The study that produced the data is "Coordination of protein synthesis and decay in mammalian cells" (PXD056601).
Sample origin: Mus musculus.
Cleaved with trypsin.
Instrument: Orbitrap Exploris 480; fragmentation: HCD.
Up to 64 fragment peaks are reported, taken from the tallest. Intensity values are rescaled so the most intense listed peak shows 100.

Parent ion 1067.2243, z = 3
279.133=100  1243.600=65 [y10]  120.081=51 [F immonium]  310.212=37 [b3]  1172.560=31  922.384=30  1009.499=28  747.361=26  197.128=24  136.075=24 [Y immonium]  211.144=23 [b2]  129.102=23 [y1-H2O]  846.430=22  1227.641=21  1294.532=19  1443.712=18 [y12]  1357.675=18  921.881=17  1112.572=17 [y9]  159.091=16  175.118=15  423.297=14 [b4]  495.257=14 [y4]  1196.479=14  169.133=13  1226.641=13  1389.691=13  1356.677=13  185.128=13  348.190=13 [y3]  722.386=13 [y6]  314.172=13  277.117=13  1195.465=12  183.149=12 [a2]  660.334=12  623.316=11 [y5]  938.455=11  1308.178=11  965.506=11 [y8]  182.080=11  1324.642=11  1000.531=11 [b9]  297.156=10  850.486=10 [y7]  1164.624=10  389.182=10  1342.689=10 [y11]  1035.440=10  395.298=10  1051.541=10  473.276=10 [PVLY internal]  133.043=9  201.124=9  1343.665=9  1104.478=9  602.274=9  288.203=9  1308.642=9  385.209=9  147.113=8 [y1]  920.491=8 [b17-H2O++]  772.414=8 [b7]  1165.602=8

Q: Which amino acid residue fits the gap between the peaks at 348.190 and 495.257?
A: Measured gap 147.067 versus residue mass 147.068: a match to phenylalanine (F).

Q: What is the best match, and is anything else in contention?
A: IPVLYGEVEKLEESAVTVMFDKVQFSNK 99%

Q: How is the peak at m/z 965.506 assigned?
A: Ion: y8. m/z: 965.506. Corresponds to the last 8 residues (DKVQFSNK), charge 1+.

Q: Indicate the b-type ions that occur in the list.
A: b2, b3, b4, b7 and b9.

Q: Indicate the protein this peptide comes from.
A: Methionine adenosyltransferase 2 subunit beta (Mat2b, Q99LB6), residues 182 to 209.

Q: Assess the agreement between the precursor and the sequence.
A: A theoretical m/z of 1067.2247 puts the error at -0.4 ppm.